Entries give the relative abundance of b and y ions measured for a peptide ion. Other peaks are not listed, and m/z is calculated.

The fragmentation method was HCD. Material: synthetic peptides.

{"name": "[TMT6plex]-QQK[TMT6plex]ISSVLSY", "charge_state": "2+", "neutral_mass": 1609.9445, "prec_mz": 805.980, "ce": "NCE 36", "mz": [182.081, 269.113, 358.229, 486.287, 522.334, 565.850, 615.385, 671.927, 715.443, 843.545, 956.629, 1043.661, 1125.672, 1130.693, 1229.762, 1253.730, 1342.846], "RelativeIntensity": [5, 7, 8, 5, 33, 100, 83, 50, 22, 6, 4, 5, 3, 6, 4, 3, 1], "annotation": ["y1", "y2", "b1", "b2", "b5^2", "b6^2", "b7^2", "b8^2", "b9^2", "b3", "b4", "b5", "y8", "b6", "b7", "y9", "b8"]}

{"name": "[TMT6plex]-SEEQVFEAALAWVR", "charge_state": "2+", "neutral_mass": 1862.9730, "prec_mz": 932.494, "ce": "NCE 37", "mz": [175.119, 274.187, 317.202, 446.245, 460.267, 531.304, 575.287, 644.388, 703.346, 715.425, 786.462, 802.414, 915.505, 949.483, 1062.573, 1078.525, 1149.562, 1161.641, 1220.600, 1289.700, 1333.684, 1404.721, 1418.743, 1547.785, 1689.869], "RelativeIntensity": [81, 12, 36, 50, 15, 17, 100, 10, 83, 13, 48, 82, 19, 24, 41, 30, 24, 21, 32, 20, 14, 15, 17, 9, 9], "annotation": ["y1", "y2", "b1", "b2", "y3", "y4", "b3", "y5", "b4", "y6", "y7", "b5", "y8", "b6", "y9", "b7", "b8", "y10", "b9", "y11", "b10", "b11", "y12", "y13", "b13"]}

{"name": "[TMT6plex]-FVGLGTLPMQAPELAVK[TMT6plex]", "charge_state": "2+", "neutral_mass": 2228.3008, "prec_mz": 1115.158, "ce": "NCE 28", "mz": [376.276, 377.239, 475.344, 476.307, 533.328, 546.381, 646.413, 656.878, 659.465, 703.434, 713.420, 804.482, 877.508, 885.561, 917.566, 956.598, 1014.619, 1084.656, 1145.659, 1215.697, 1273.718, 1312.750, 1344.755, 1425.834, 1526.881, 1570.850, 1583.903, 1683.934, 1696.987, 1754.008, 1754.971, 1853.077, 1854.040], "RelativeIntensity": [37, 17, 18, 28, 11, 16, 34, 4, 12, 13, 2, 35, 3, 48, 100, 21, 2, 10, 8, 3, 13, 97, 24, 12, 4, 2, 10, 2, 1, 5, 5, 2, 4], "annotation": ["y1", "b1", "y2", "b2", "b3", "y3", "b4", "y10^2", "y4", "b5", "y11^2", "b6", "y15^2", "y6", "b7", "y7", "b8", "y8", "b9", "y9", "b10", "y10", "b11", "y11", "y12", "b13", "y13", "b14", "y14", "y15", "b15", "y16", "b16"]}

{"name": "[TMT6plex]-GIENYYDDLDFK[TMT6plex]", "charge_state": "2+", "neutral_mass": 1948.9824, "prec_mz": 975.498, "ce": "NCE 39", "mz": [287.192, 376.276, 400.276, 523.344, 529.318, 638.371, 643.361, 751.455, 806.425, 866.482, 969.488, 981.509, 1084.515, 1144.572, 1199.542, 1307.636, 1312.626, 1421.679, 1427.653, 1550.721, 1574.721], "RelativeIntensity": [39, 34, 29, 100, 35, 15, 36, 24, 19, 17, 8, 8, 17, 8, 23, 4, 4, 4, 19, 2, 2], "annotation": ["b1", "y1", "b2", "y2", "b3", "y3", "b4", "y4", "b5", "y5", "b6", "y6", "b7", "y7", "b8", "y8", "b9", "y9", "b10", "y10", "b11"]}

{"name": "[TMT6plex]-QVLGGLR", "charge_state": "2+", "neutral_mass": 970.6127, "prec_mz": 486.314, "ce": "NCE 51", "mz": [175.119, 288.203, 358.229, 402.246, 457.297, 515.330, 570.381, 614.398, 627.403, 684.424], "RelativeIntensity": [100, 4, 99, 11, 65, 10, 14, 11, 24, 9], "annotation": ["y1", "y2", "b1", "y4", "b2", "y5", "b3", "y6", "b4", "b5"]}

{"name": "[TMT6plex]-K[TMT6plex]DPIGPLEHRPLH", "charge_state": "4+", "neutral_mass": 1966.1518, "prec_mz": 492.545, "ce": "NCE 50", "mz": [156.077, 269.161, 294.218, 330.190, 351.731, 366.214, 400.258, 456.800, 485.310, 522.315, 533.837, 587.428, 590.379, 659.374, 702.455, 788.416, 901.500, 969.613, 1055.574], "RelativeIntensity": [53, 4, 7, 1, 100, 7, 19, 9, 17, 10, 2, 2, 1, 8, 6, 3, 3, 1, 2], "annotation": ["y1", "y2", "b1^2", "y5^2", "b2^2", "y3", "b3^2", "b4^2", "b5^2", "y4", "b6^2", "b1", "b7^2", "y5", "b2", "y6", "y7", "b5", "y9"]}

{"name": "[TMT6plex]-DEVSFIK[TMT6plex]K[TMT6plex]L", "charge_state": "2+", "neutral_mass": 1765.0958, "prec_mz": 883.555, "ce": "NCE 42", "mz": [345.197, 474.240, 480.355, 489.360, 553.889, 573.308, 597.405, 639.379, 646.939, 660.340, 711.460, 807.409, 818.008, 846.618, 920.493, 959.702, 1106.770, 1193.802, 1277.751, 1292.871, 1421.913], "RelativeIntensity": [74, 100, 2, 38, 3, 41, 5, 7, 3, 52, 9, 45, 7, 36, 23, 12, 8, 16, 10, 6, 5], "annotation": ["b1", "b2", "y4^2", "y2", "y5^2", "b3", "y6^2", "b7^2", "y7^2", "b4", "y8^2", "b5", "b8^2", "y3", "b6", "y4", "y5", "y6", "b7", "y7", "y8"]}